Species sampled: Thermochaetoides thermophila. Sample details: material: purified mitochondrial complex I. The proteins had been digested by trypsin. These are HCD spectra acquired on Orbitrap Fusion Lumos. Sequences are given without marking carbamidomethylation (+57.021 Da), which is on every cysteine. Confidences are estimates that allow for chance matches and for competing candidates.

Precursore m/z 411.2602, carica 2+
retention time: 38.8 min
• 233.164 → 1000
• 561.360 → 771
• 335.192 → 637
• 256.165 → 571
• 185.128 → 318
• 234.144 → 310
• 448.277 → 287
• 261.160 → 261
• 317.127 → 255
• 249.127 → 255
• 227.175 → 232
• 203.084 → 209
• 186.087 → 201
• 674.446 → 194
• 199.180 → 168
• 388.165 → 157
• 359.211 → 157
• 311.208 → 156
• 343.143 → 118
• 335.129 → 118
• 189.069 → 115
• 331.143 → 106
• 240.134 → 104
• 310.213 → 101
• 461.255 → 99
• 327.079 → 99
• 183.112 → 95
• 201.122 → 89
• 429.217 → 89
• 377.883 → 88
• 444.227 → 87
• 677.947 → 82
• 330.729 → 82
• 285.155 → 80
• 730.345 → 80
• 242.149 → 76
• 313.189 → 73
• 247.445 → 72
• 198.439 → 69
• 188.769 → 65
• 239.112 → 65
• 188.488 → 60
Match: FLLITSK
Certainty: 98%
Modified residues: none; Formula: C40H68N8O10; Bonds covered: 5 of 6; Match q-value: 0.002; Protein's organism: Chaetomium thermophilum; Observed mass: 820.506 Da; Order not shown by the fragments: S6-K7
Labelled peaks: int(LL-CO) at 199.180, int(LL) at 227.175, a2 at 233.164, y2 at 234.144, b2 at 261.160, y3 at 335.192, y4 at 448.277, y5 at 561.360, y6 at 674.446